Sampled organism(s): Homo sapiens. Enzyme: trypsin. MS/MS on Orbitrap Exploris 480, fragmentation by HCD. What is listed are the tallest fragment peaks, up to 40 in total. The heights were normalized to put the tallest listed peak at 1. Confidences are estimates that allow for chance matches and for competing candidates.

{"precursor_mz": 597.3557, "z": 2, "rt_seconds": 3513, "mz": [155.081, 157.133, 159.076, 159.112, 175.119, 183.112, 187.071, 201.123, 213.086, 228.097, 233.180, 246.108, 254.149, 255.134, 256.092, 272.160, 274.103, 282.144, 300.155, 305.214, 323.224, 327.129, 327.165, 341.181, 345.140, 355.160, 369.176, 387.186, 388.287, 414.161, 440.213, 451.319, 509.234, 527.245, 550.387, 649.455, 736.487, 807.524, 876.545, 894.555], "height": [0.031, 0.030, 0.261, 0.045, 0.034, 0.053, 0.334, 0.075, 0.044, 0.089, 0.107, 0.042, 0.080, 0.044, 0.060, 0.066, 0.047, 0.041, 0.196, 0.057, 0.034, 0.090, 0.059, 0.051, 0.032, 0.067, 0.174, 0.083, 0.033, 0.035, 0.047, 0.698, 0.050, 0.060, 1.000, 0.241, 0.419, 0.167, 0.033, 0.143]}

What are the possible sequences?
DALSASVVK(+304.21)
Probability correct: 0.99
Alternatives: none

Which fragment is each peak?
159.076 [a2]; 183.112 [int LS-H2O]; 187.071 [b2]; 201.123 [int LS]; 228.097 [int SAS-H2O]; 246.108 [int SAS]; 272.160 [a3]; 282.144 [b3-H2O]; 300.155 [b3]; 305.214 [intact tag]; 369.176 [b4-H2O]; 387.186 [b4]; 440.213 [b5-H2O]; 451.319 [y1]; 527.245 [b6-H2O]; 550.387 [y2]; 649.455 [y3]; 736.487 [y4]; 807.524 [y5]; 876.545 [y6-H2O]; 894.555 [y6]